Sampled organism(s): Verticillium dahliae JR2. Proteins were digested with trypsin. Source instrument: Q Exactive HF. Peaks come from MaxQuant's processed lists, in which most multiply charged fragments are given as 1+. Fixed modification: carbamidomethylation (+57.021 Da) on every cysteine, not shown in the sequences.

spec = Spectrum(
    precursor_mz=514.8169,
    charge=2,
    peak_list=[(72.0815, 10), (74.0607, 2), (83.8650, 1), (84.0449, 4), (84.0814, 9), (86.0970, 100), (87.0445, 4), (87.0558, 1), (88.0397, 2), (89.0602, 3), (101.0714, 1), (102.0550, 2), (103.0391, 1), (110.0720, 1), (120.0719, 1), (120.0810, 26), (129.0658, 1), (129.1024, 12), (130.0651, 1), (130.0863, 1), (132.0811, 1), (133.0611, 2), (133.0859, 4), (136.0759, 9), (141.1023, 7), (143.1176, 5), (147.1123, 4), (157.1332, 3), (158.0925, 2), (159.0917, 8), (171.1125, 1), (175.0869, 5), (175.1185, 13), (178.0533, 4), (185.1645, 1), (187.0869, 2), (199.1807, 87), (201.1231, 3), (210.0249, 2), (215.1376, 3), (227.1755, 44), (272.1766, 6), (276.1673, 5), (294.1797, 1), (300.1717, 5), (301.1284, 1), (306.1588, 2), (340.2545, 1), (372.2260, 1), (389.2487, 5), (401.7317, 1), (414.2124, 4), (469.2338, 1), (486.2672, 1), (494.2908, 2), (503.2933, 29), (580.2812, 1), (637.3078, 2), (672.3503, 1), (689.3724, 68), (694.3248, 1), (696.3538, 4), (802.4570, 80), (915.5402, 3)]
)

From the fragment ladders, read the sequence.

Given a precursor m/z of 514.8169 and a charge of 2+, the neutral mass equals 1027.619 Da.

From the C-terminus, the y series, with water plus one proton (19.018) as its origin:
y1 175.1185: +156.1007 = R
y2 276.1673: +101.0488 = T
y3 389.2487: +113.0814 = L/I
y4 503.2933: +114.0446 = N
y5 689.3724: +186.0791 = W
y6 802.4570: +113.0846 = L/I
y7 915.5402: +113.0832 = L/I
Delta mass, final y ion to intact peptide (MH+): 113.09 = L/I

Spectrum assigned to LIIWNLTR (calc. 1027.618 Da). Note that the steps do not separate L from I.

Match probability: 0.99
Fragment matches:
175.1185 → y(1)
276.1673 → y(2)
389.2487 → y(3)
503.2933 → y(4)
689.3724 → y(5)
802.4570 → y(6)
401.7317 → y(6)++
915.5402 → y(7)
227.1755 → b(2)
158.0925 → y(1)-NH3
372.2260 → y(3)-NH3
486.2672 → y(4)-NH3
672.3503 → y(5)-NH3
199.1807 → a(2)
215.1376 → internal LT
272.1766 → internal IW-CO
300.1717 → internal IW
301.1284 → internal WN
414.2124 → internal IWN
74.0607 → T immonium
86.0970 → L/I immonium
87.0558 → N immonium
159.0917 → W immonium